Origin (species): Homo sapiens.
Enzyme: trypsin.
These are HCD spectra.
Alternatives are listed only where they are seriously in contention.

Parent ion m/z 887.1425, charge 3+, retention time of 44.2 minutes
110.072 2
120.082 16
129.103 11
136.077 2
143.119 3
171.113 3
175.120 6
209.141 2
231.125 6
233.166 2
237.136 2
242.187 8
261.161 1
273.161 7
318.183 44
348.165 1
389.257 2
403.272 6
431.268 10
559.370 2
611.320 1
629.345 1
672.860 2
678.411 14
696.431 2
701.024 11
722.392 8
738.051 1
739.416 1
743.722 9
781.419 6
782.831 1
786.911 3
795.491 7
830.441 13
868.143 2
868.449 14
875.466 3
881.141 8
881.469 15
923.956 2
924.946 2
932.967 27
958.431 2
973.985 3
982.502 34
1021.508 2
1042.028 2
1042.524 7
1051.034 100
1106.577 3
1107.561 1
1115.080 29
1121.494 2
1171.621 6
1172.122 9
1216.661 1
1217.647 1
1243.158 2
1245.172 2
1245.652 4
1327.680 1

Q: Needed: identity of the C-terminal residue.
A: That is arginine (R).

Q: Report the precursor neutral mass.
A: In daltons, 2658.406, from (m/z − 1.00728) × 3.

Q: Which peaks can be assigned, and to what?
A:
- 175.120: y1
- 611.320: y5
- 739.416: y6
- 629.345: y10++
- 672.860: y11++
- 722.392: y12++
- 786.911: y13++
- 868.449: y14++
- 932.967: y15++
- 982.502: y16++
- 1051.034: y17++
- 1115.080: y18++
- 1171.621: y19++
- 781.419: y19+++
- 1245.172: y20++
- 830.441: y20+++
- 171.113: b2
- 318.183: b3
- 431.268: b4
- 559.370: b5
- 696.431: b6
- 795.491: b7
- 1243.158: b21++
- 1327.680: y11-NH3
- 923.956: y15-H2O++
- 973.985: y16-NH3++
- 1042.028: y17-H2O++
- 1042.524: y17-NH3++
- 1106.577: y18-NH3++
- 678.411: b6-H2O
- 143.119: a2
- 403.272: a4
- 881.141: precursor-H2O+++
- 881.469: precursor-NH3+++
- 209.141: HV-CO internal
- 233.166: LF-CO internal
- 237.136: HV internal
- 242.187: LK internal
- 261.161: LF internal
- 389.257: FLK internal
- 110.072: imm. H
- 120.082: imm. F
- 136.077: imm. Y
- 1172.122: y19++ isotope

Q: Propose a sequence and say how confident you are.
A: {"GLFLKHVEYEVSSQRFKSSVYR": 0.99}